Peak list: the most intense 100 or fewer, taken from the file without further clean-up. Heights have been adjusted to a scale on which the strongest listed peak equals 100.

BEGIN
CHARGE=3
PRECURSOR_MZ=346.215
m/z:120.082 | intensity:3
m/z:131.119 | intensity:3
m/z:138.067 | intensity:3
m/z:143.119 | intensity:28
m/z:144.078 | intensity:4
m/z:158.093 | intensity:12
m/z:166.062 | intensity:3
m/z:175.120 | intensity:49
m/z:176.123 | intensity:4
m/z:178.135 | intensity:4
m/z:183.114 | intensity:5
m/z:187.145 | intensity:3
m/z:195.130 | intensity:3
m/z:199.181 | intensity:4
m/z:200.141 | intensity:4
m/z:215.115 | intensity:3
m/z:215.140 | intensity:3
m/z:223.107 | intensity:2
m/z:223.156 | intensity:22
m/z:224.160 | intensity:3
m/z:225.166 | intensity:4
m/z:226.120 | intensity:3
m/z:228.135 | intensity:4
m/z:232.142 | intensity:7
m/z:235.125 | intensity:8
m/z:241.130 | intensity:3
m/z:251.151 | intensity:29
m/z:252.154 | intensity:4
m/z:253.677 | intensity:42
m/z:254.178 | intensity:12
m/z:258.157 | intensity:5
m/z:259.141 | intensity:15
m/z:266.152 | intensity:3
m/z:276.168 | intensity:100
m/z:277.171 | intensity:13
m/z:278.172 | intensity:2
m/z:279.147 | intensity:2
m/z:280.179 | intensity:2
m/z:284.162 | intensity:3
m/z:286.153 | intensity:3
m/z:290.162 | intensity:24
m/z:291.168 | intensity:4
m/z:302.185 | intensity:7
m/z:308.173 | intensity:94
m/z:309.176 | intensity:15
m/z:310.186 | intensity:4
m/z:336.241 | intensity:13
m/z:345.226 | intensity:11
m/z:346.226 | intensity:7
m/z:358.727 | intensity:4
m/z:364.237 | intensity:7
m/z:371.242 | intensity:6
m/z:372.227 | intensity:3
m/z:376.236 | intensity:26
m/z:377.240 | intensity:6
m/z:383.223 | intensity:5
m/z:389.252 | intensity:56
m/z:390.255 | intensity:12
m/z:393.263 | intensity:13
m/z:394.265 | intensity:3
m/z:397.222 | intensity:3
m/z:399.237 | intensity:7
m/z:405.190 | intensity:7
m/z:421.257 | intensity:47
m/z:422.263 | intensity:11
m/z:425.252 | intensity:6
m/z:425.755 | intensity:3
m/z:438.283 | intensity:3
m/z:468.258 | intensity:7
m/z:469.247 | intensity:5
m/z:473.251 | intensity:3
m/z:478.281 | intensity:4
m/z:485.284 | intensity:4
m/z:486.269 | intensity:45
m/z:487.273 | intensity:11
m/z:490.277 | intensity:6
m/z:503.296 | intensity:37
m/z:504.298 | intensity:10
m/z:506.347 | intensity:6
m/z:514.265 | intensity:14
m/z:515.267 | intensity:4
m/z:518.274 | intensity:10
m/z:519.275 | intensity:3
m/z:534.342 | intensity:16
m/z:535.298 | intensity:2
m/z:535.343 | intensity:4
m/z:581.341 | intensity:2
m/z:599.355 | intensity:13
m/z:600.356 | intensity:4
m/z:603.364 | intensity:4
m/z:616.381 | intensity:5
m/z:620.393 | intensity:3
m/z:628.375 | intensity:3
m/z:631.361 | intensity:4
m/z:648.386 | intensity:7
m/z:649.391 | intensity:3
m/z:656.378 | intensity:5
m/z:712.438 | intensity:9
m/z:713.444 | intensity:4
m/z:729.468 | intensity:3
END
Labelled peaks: 175.120 y(1) | 276.168 y(2) | 389.252 y(3) | 195.130 y(3)++ | 503.296 y(4) | 616.381 y(5) | 729.468 y(6) | 308.173 b(3) | 421.257 b(4) | 534.342 b(5) | 648.386 b(6) | 158.093 y(1)-NH3 | 258.157 y(2)-H2O | 259.141 y(2)-NH3 | 371.242 y(3)-H2O | 372.227 y(3)-NH3 | 485.284 y(4)-H2O | 486.269 y(4)-NH3 | 599.355 y(5)-NH3 | 712.438 y(6)-NH3 | 425.252 y(7)-NH3++ | 290.162 b(3)-H2O | 631.361 b(6)-NH3 | 143.119 a(2) | 280.179 a(3) | 393.263 a(4) | 506.347 a(5) | 620.393 a(6) | 187.145 int(LT-CO) | 200.141 int(IN-CO) | 215.140 int(LT) | 223.156 int(IH-CO) | 228.135 int(IN) | 251.151 int(IH) | 364.237 int(IHI) | 478.281 int(HIIN) | 176.123 y(1) iso1 | 224.160 int(IH-CO) iso1 | 252.154 int(IH) iso1 | 277.171 y(2) iso1 | 278.172 y(2) iso2 | 291.168 b(3)-H2O iso1 | 309.176 b(3) iso1 | 390.255 y(3) iso1 | 394.265 a(4) iso1 | 422.263 b(4) iso1 | 425.755 y(7)-NH3++ iso1 | 487.273 y(4)-NH3 iso1 | 504.298 y(4) iso1 | 535.343 b(5) iso1 | 600.356 y(5)-NH3 iso1 | 649.391 b(6) iso1 | 713.444 y(6)-NH3 iso1
Assignment: GIHIINLTR (confidence 99%)
Modifications: none
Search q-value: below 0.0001
Precursor neutral mass: 1035.623 Da

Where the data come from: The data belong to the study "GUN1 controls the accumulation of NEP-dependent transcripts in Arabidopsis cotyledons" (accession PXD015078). Derived from Arabidopsis thaliana. Conditions of this sample: strain: Col-0; genotype: wild type; material: seedlings (cotyledons); treatment: none (no lincomycin); time: 6 days after sowing; extract: soluble protein fraction. The protease used was trypsin. MS used: Q Exactive.